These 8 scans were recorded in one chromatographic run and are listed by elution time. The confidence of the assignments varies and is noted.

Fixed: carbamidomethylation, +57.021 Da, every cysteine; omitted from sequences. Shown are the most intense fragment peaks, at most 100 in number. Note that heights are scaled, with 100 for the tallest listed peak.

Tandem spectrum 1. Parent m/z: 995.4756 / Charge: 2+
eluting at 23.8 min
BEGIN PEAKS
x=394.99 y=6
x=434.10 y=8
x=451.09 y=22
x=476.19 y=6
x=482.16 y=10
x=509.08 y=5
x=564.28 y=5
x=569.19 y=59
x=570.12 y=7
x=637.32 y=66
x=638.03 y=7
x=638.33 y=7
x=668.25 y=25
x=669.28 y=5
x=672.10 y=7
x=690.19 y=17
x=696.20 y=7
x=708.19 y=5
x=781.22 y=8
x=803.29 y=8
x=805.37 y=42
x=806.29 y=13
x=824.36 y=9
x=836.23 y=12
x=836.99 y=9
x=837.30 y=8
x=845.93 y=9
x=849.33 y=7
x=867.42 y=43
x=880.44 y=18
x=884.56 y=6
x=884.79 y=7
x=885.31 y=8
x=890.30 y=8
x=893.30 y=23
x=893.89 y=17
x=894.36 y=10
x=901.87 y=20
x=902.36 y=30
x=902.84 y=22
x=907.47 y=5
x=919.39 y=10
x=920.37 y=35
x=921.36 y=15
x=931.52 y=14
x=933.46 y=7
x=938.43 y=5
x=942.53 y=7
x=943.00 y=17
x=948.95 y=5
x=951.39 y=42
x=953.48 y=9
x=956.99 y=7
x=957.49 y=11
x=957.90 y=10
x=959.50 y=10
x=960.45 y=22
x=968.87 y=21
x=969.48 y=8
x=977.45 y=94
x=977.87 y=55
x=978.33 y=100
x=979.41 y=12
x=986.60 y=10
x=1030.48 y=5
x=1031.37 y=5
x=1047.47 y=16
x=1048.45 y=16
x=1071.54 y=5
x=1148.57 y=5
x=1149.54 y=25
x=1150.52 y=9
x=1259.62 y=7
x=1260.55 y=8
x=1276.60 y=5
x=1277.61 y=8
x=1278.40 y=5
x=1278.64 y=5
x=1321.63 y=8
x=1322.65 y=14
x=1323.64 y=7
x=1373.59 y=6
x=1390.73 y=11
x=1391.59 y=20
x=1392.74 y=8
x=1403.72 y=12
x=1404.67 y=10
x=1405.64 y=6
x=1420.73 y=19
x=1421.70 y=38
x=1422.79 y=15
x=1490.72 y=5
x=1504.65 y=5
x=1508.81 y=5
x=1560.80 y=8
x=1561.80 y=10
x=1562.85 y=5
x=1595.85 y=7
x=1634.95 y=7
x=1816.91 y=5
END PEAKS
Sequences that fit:
#1 SVNQGLNQTQN(deam)HVSSGYR - 0.60
#2 SVNQGLNQTQ(deam)NHVSSGYR - 0.35
Measured neutral mass: 1988.937 Da
What each peak is for the leading candidate: 569.19 is y5, 805.37 is y7, 1421.70 is b13, 920.37 is y8, 902.36 is y8-H2O or y16++, 668.25 is y6, 1149.54 is y10, 1391.59 is y12, 943.00 is y17-H2O++, 1048.45 is y9, 921.36 is y8 M+1, 1422.79 is b13 M+1, 1322.65 is b12, 806.29 is y7 M+1, 1403.72 is b13-H2O, 986.60 is prec-H2O++, 1561.80 is y14, 482.16 is y4, 1404.67 is b13-H2O M+1, 824.36 is b8-NH3, 1150.52 is y10 M+1, 1277.61 is y11, 1392.74 is y12 M+1, 1260.55 is y11-NH3, 570.12 is y5 M+1, 1595.85 is b15, 1259.62 is y11-H2O, 942.53 is b9, 1323.64 is b12 M+1, 1373.59 is y12-H2O, 1504.65 is y13, 1508.81 is b14, 1031.37 is y9-NH3, 669.28 is y6 M+1, 1030.48 is y9-H2O, 1490.72 is b14-H2O, 1562.85 is y14 M+1

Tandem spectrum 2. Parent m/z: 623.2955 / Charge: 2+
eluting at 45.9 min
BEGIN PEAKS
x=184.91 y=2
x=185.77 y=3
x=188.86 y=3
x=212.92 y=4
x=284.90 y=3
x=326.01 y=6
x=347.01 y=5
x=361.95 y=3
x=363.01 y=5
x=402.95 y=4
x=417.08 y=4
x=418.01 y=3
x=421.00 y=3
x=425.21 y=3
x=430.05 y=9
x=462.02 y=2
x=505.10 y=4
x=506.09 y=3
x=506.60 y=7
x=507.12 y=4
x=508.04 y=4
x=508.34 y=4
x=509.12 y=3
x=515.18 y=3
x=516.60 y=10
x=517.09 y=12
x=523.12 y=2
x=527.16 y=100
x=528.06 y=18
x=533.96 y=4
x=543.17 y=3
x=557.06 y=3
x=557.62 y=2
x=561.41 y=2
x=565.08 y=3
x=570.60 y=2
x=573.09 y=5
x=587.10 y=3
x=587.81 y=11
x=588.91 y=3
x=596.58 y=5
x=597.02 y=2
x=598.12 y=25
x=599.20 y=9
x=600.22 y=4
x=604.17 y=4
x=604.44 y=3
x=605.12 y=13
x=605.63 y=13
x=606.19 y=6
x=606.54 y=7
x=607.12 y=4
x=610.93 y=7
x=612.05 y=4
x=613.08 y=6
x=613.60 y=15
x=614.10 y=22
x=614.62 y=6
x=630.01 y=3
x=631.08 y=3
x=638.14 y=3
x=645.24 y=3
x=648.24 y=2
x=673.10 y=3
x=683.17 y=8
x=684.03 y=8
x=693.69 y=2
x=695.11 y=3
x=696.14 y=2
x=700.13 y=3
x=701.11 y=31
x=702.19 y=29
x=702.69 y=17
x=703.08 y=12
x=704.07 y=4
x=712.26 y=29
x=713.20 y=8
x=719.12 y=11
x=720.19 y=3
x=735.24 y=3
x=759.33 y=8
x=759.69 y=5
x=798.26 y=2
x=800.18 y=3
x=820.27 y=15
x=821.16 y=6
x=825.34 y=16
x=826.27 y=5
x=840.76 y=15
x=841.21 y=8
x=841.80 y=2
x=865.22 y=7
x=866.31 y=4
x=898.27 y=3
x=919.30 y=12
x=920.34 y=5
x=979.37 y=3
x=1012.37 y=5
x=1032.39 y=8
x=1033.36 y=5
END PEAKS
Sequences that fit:
#1 MTFYGGAAVGDR selected as M+1 - 0.65
Measured neutral mass: 1244.576 Da (M+1 peak)
What each peak is: 613.60 is prec-H2O++, 517.09 is y5, 865.22 is y9, 347.01 is y3, 1012.37 is y10, 866.31 is y9 M+1, 361.95 is b3-H2O, 645.24 is y7, 543.17 is b4, 515.18 is a4, 898.27 is b9

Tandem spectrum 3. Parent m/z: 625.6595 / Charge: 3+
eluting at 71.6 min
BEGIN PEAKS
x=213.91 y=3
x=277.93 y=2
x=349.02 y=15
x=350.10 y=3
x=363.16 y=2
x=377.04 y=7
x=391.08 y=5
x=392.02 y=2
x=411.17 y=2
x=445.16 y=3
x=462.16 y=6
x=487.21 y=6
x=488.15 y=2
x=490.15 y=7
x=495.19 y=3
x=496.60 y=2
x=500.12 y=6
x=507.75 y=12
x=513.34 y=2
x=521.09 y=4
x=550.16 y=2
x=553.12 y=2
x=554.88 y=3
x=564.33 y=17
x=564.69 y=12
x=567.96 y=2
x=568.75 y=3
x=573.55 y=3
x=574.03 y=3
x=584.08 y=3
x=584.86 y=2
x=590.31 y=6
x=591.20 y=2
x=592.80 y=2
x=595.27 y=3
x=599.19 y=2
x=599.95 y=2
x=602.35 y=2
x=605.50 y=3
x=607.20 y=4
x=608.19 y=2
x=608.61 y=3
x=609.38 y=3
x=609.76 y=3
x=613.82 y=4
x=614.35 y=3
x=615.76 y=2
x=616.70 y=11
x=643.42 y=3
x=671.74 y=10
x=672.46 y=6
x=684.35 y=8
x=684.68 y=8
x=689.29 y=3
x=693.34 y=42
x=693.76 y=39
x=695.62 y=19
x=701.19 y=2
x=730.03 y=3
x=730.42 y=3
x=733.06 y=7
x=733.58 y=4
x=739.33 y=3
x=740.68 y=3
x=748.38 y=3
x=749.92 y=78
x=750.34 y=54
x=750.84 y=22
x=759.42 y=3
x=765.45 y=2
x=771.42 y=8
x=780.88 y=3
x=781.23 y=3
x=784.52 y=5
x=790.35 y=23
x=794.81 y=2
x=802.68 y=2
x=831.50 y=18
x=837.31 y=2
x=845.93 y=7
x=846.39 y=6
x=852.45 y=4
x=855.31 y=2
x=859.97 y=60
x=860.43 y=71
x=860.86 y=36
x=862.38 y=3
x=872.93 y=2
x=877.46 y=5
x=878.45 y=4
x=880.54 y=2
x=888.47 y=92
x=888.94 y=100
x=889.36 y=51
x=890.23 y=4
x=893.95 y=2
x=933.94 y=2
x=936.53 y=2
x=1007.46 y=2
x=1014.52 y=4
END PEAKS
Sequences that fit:
#1 VGGYLEEIHFQDGALVK - 0.85
Backbone bonds with an ion: 9 of 16
Measured neutral mass: 1873.957 Da
Order not fixed by the main ion series: F10-Q11, D12-K17
What each peak is: 888.94 is y16++, 749.92 is y13++, 860.43 is y15++, 693.34 is y12++, 831.50 is y14++, 564.33 is y10++ or b10-H2O++, 507.75 is y9++, 684.35 is y12-H2O++, 877.46 is y8, 1014.52 is y9, 748.38 is b7, 602.35 is y6

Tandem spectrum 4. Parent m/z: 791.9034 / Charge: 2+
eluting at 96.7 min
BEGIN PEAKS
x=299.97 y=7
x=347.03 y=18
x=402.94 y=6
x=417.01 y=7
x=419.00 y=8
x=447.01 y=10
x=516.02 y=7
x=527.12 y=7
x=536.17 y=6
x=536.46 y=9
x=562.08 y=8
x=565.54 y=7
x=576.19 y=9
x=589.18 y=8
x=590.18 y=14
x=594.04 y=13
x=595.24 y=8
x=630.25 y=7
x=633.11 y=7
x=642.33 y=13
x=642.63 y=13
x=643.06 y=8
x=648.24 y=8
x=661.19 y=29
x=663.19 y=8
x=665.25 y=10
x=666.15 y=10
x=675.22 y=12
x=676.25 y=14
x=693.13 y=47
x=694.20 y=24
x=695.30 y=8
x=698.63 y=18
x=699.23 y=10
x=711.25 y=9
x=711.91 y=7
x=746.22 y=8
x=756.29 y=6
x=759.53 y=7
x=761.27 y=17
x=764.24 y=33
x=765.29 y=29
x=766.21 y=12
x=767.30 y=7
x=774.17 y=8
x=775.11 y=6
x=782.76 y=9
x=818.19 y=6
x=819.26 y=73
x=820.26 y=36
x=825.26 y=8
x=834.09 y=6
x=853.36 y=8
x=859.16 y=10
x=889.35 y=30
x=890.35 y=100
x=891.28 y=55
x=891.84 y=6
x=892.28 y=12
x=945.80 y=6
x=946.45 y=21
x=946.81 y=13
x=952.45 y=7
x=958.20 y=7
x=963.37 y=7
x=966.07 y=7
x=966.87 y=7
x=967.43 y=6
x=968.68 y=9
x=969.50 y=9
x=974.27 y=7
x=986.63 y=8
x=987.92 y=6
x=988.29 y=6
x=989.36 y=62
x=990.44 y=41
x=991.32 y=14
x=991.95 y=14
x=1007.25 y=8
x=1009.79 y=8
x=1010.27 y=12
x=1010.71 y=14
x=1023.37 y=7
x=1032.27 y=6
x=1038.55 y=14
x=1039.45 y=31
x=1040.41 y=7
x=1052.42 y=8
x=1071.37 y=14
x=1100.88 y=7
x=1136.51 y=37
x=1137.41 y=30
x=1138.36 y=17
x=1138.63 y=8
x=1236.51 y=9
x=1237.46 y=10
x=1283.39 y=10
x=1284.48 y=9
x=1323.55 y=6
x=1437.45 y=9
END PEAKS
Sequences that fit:
#1 GELFFVAN(deam)DEISLK - 0.90
Backbone bonds with an ion: 8 of 13
Measured neutral mass: 1581.792 Da
Order not fixed by the main ion series: G1-L3, N8-D9, E10-I11, L13-K14
What each peak is: 890.35 is y8, 819.26 is y7, 989.36 is y9, 891.28 is y8 M+1, 693.13 is b6, 990.44 is y9 M+1, 1136.51 is y10, 820.26 is y7 M+1, 764.24 is b7, 1137.41 is y10 M+1, 694.20 is b6 M+1, 347.03 is y3, 594.04 is b5, 642.33 is y11++, 675.22 is b6-H2O, 665.25 is a6, 447.01 is b4, 1283.39 is y11, 782.76 is prec-H2O++, 1236.51 is b11, 576.19 is b5-H2O, 1284.48 is y11 M+1, 746.22 is b7-H2O, 419.00 is a4, 589.18 is y5, 299.97 is b3, 1323.55 is b12

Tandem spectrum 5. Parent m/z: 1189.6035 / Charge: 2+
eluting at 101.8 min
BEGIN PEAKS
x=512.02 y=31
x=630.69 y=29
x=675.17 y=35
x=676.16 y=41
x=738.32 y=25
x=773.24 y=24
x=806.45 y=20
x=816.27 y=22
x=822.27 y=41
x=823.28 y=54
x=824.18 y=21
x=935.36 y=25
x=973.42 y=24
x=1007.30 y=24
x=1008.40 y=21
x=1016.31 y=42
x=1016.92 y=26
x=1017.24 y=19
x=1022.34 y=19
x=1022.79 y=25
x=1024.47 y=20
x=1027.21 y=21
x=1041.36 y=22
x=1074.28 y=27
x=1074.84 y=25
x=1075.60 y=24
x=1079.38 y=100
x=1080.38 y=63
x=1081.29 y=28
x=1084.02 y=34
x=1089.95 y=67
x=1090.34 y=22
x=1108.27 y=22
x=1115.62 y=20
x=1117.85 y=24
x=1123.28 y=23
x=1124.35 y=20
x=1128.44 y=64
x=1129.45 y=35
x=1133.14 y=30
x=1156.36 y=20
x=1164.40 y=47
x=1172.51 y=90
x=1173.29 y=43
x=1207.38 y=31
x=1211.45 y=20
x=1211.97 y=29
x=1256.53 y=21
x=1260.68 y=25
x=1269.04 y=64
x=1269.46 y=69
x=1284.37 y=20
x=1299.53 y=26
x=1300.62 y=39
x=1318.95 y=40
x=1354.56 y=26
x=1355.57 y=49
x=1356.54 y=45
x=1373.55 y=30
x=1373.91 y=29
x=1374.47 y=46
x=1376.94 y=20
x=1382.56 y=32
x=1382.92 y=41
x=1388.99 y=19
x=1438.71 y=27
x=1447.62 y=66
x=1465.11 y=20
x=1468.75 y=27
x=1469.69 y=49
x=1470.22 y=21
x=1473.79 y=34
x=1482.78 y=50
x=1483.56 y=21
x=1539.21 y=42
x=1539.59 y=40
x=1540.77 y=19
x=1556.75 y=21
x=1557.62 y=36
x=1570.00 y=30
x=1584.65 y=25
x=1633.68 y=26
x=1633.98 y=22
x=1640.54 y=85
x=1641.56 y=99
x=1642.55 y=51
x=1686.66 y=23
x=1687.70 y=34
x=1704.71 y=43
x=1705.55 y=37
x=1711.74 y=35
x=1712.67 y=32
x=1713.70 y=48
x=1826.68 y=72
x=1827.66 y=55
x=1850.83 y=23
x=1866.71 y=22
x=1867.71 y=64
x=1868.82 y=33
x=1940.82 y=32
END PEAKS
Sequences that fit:
#1 NIVLLNAGDNFQGSLFYTTYK - 0.85
Backbone bonds with an ion: 11 of 20
Measured neutral mass: 2377.192 Da
Order not fixed by the main ion series: N1-N6, G8-D9, T18-K21
What each peak is: 1079.38 is y9, 1641.56 is y14 M+1, 1640.54 is y14, 1080.38 is y9 M+1, 822.27 is y6, 675.17 is y5, 1711.74 is y15, 1712.67 is y15 M+1, 512.02 is y4, 1207.38 is y10, 1468.75 is y12, 1299.53 is b12, 1354.56 is y11, 738.32 is b7, 935.36 is y7, 1007.30 is b10-NH3, 1686.66 is b16-NH3, 1866.71 is b17, 1556.75 is b15, 1024.47 is b10, 1022.34 is y8

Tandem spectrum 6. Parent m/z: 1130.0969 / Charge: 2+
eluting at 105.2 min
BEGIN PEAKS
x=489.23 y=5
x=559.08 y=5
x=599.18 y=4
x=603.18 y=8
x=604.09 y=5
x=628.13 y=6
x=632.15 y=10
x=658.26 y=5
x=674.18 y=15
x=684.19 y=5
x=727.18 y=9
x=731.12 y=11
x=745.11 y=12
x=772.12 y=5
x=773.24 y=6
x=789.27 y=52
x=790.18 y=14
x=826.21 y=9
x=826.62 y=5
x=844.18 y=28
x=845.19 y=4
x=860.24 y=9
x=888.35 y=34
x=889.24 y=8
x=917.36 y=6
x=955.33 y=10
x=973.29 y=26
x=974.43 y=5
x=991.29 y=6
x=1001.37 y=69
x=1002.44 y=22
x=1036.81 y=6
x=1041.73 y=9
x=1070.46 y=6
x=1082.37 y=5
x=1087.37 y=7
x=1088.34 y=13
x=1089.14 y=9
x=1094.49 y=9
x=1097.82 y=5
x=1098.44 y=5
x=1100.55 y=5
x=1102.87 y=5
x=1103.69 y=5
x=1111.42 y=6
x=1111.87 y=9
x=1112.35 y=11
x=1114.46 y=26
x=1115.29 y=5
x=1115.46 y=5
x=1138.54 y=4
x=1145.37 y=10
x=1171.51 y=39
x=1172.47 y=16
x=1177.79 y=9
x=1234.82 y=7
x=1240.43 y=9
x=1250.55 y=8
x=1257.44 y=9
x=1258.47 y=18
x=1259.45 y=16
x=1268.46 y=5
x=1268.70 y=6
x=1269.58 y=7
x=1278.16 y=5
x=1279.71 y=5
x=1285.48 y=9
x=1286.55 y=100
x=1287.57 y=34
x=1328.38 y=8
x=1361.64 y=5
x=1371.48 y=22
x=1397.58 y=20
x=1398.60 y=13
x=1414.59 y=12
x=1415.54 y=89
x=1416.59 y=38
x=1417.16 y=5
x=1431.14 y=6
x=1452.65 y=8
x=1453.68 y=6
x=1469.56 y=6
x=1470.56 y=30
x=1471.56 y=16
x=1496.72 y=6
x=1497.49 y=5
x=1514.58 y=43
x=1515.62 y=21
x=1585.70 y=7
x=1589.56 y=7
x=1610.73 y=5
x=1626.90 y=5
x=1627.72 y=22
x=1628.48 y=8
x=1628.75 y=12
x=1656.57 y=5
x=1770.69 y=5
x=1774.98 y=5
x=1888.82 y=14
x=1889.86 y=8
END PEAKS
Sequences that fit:
#1 ADAIGGFLVEN(deam)GILVDANGTALK - 0.95
Backbone bonds with an ion: 14 of 22
Measured neutral mass: 2258.179 Da
Order not fixed by the main ion series: D2-I4, G5-F7, G19-K23
What each peak is: 1286.55 is y13, 1415.54 is y14, 1001.37 is y10, 789.27 is y8, 1514.58 is y15, 1171.51 is y12, 1416.59 is y14 M+1, 888.35 is y9, 1287.57 is y13 M+1, 1470.56 is b15, 844.18 is b9, 973.29 is b10, 1114.46 is y11, 1627.72 is y16, 1002.44 is y10 M+1, 1371.48 is b14, 1515.62 is y15 M+1, 1397.58 is y14-H2O, 1258.47 is b13, 1172.47 is y12 M+1, 1259.45 is b13 M+1, 1471.56 is b15 M+1, 674.18 is y7, 790.18 is y8 M+1, 1888.82 is y19, 1088.34 is b11, 1398.60 is y14-H2O M+1, 745.11 is b8, 632.15 is b7, 1145.37 is b12, 955.33 is b10-H2O, 1089.14 is b11 M+1, 826.21 is b9-H2O, 727.18 is b8-H2O, 1094.49 is y22++, 1240.43 is b13-H2O, 1452.65 is b15-H2O, 603.18 is y6, 1889.86 is y19 M+1, 889.24 is y9 M+1, 1269.58 is y13-NH3, 1585.70 is b16, 1496.72 is y15-H2O, 1070.46 is b11-H2O, 1656.57 is b17, 489.23 is y5, 1770.69 is b18, 1610.73 is y16-NH3, 974.43 is b10 M+1, 772.12 is y8-NH3, 1268.46 is y13-H2O, 1115.29 is y11 M+1, 845.19 is b9 M+1

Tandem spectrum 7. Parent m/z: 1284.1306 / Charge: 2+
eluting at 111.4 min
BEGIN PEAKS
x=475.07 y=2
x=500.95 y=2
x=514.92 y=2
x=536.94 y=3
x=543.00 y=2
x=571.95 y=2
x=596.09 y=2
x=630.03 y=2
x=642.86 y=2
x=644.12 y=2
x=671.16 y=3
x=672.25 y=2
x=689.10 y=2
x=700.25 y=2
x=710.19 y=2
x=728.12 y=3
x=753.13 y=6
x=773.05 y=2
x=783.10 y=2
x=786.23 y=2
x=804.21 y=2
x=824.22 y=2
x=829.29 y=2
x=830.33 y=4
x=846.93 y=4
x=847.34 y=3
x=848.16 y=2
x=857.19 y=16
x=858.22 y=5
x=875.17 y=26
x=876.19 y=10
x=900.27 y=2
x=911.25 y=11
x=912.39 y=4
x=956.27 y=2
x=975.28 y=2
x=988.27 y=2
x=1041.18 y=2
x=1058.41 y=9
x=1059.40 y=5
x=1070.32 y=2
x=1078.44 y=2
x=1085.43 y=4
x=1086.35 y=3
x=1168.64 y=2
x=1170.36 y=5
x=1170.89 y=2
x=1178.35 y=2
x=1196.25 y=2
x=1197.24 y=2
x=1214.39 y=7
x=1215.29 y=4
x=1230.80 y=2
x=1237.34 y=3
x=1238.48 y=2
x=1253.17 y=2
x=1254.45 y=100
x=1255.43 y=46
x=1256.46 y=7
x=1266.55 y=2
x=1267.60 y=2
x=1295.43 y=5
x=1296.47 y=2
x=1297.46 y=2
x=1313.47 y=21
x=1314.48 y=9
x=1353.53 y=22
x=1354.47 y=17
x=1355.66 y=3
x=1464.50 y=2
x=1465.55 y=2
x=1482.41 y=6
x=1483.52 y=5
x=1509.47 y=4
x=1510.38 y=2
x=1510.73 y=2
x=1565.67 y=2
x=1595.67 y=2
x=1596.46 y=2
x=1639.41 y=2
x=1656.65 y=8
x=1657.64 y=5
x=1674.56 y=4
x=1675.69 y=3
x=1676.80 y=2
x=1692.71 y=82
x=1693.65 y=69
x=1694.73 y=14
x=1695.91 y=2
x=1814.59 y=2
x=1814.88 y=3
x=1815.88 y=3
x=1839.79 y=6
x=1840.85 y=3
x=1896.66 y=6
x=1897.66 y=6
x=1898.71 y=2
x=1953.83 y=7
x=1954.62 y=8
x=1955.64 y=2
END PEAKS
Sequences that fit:
#1 AGVWEAGGFPLEVPVFSASENTFR - 0.99
Backbone bonds with an ion: 13 of 23
Measured neutral mass: 2566.247 Da
Order not fixed by the main ion series: A1-V3, W4-A6, P14-V15, S19-R24
What each peak is: 1254.45 is y11, 1692.71 is y15, 1693.65 is y15 M+1, 1255.43 is y11 M+1, 875.17 is b9, 1353.53 is y12, 1313.47 is b13, 1354.47 is y12 M+1, 857.19 is b9-H2O, 911.25 is y8, 876.19 is b9 M+1, 1058.41 is y9, 1314.48 is b13 M+1, 1656.65 is b16, 1953.83 is y18, 1214.39 is b12, 753.13 is y6, 1896.66 is y17, 1839.79 is y16, 1897.66 is y17 M+1, 1295.43 is b13-H2O, 1657.64 is b16 M+1, 1059.40 is y9 M+1, 1170.36 is y21++, 912.39 is y8 M+1, 1085.43 is b11, 1215.29 is b12 M+1, 1509.47 is b15, 846.93 is y15++, 728.12 is b8, 671.16 is b7, 1086.35 is b11 M+1, 1815.88 is b18 M+1, 1840.85 is y16 M+1, 1237.34 is y11-NH3, 1814.88 is b18, 847.34 is a9, 1510.38 is b15 M+1, 1595.67 is y14, 596.09 is b6-H2O, 710.19 is b8-H2O, 824.22 is y7, 1238.48 is y11-NH3 M+1

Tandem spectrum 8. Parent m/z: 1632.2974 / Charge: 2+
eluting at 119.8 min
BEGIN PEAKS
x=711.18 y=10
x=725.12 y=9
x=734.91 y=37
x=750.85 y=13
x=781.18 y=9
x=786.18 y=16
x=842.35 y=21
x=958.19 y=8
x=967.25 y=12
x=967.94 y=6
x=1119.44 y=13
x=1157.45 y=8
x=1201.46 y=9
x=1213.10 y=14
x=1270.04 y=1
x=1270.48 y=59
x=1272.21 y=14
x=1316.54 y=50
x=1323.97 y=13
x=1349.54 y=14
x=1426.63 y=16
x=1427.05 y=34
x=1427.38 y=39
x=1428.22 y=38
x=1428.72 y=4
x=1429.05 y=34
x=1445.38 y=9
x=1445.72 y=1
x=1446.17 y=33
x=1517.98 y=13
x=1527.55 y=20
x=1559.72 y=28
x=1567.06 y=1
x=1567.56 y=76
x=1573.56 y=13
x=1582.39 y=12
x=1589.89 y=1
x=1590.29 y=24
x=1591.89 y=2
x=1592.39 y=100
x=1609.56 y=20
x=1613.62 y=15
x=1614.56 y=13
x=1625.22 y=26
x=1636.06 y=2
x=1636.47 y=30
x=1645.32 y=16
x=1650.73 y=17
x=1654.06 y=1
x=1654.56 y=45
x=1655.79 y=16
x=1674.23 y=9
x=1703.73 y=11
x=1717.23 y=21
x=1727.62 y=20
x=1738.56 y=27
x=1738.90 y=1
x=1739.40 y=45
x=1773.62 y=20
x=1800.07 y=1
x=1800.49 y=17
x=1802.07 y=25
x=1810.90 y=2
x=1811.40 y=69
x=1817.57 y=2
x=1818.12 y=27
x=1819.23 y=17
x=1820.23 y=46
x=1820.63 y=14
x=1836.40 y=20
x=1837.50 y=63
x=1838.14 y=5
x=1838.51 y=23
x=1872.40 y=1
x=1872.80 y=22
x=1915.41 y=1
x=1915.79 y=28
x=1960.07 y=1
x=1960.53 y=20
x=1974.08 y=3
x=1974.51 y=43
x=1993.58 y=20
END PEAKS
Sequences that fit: no reliable match
Measured neutral mass: 3262.580 Da

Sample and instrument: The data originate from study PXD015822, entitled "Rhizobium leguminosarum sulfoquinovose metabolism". The analysed material came from Rhizobium cf. leguminosarum. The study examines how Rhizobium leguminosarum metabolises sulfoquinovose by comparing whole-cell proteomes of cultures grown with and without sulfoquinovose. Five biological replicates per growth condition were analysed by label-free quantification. The sample: material: whole cell lysate; treatment: sulfoquinovose. The enzyme used for digestion was trypsin. Mass spectrometer LTQ Orbitrap Elite, fragmentation CID. Expect fragment mass errors of up to 0.5 m/z.